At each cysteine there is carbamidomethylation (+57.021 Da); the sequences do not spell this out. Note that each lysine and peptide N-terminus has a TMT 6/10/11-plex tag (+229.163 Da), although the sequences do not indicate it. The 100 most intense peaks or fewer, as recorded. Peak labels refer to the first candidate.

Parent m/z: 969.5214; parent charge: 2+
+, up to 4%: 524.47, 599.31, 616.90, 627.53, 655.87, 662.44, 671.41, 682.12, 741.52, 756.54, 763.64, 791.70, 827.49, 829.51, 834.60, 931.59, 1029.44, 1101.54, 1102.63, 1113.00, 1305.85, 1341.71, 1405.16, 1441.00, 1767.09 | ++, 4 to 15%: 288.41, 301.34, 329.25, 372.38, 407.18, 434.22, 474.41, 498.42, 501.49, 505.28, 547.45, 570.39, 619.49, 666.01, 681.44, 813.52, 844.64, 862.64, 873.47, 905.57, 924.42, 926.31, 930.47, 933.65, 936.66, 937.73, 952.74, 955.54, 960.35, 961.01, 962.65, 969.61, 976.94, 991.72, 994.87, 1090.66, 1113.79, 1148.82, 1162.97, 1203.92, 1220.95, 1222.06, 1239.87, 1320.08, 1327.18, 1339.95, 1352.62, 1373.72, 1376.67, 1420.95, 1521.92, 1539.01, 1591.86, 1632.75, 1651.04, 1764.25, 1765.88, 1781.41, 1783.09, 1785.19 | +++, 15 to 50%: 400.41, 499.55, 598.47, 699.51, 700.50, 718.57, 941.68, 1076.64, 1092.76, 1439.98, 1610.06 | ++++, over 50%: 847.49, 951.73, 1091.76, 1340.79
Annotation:
mz,ion
288.41,y2 +IR
619.49,y5 +TTE
718.57,y6 +V
847.49,y7 +E
962.65,y8 +N[Deamidated]
1076.64,y9 +N
1239.87,y10 +Y
1340.79,y11 +T
1439.98,y12 +V
1539.01,y13 +V
1610.06,y14 +A
329.25,b1 +V
400.41,b2 +A
499.55,b3 +V
598.47,b4 +V
699.51,b5 +T
862.64,b6 +Y
976.94,b7 +N
1091.76,b8 +N[Deamidated]
1220.95,b9 +E
1320.08,b10 +V
1420.95,b11 +T
1651.04,b13 +TE
1764.25,b14 +I
501.49,y4-NH3
829.51,y7-H2O
1591.86,y14-H2O
681.44,b5-H2O
844.64,b6-H2O
301.34,a1
372.38,a2
834.60,a6
599.31,b4 iso1
1092.76,b8 iso1
1222.06,b9 iso1
1341.71,y11 iso1
1441.00,y12 iso1
Candidates, best first:
* VAVVTYNN[Deamidated]EVTTEIR (99%)
PTMs: deamidation on N8; Formula: C82[13C]4H141N20[15N]O29; Precursor mass error: -1.3 ppm; Explained intensity: 61%; Bonds covered: 13 of 14; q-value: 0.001; From protein: Collagen alpha-3(VI) chain (Col6a3, E9PWQ3); Species: Mus musculus; Neutral mass: 1937.028 Da; Order not fixed by the main ion series: T12-E13

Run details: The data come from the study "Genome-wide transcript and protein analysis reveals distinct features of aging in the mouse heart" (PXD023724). The biological source of the sample is Mus musculus. Sample details: strain: Diversity Outbred; material: heart; mixed in run: 10 mice of ages 6, 12 and 18 months, both sexes. Protease: trypsin. These are CID spectra acquired on Orbitrap Fusion. The fragment scans are low resolution (about ±0.5 m/z).